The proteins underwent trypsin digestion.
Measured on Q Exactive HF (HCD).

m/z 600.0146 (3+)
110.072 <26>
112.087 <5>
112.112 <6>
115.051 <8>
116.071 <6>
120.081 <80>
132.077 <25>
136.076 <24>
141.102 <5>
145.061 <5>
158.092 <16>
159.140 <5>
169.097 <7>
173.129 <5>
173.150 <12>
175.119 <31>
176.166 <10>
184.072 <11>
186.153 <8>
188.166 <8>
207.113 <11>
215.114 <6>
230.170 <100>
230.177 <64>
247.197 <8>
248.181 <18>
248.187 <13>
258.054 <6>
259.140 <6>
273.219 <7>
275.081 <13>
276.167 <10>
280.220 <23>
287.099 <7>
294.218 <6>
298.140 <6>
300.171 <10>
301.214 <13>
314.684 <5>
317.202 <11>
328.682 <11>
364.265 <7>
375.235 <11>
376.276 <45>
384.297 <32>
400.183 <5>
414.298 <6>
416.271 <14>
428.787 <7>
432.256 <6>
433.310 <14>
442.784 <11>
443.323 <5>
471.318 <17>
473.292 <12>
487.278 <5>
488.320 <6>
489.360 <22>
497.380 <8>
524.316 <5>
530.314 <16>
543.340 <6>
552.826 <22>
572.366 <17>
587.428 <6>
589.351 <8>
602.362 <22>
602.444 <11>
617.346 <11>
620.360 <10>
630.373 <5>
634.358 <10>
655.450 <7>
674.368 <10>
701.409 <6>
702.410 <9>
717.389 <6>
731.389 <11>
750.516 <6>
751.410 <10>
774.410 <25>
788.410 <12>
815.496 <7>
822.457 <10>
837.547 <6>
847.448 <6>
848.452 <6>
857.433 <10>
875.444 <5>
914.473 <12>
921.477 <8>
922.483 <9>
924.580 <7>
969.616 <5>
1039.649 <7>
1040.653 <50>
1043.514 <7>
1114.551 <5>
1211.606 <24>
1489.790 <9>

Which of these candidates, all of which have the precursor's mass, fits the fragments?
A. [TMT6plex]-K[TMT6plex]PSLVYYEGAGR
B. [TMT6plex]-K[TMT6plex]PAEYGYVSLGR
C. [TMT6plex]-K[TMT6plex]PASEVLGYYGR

The answer is B.

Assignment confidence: 99%
Ion assignments:
ion	m/z
whole tag	230.170
y1	175.119
y11	1211.606
imm. Y	136.076
b6²⁺	552.826
y1-NH3	158.092
y8	914.473
b4²⁺	442.784
b7²⁺	634.358
y7	751.410
y9	1043.514
b1²⁺	294.218
y2-NH3	215.114
b1	587.428
y4	432.256
b5²⁺	524.316
imm. R-NH3	112.087
y10	1114.551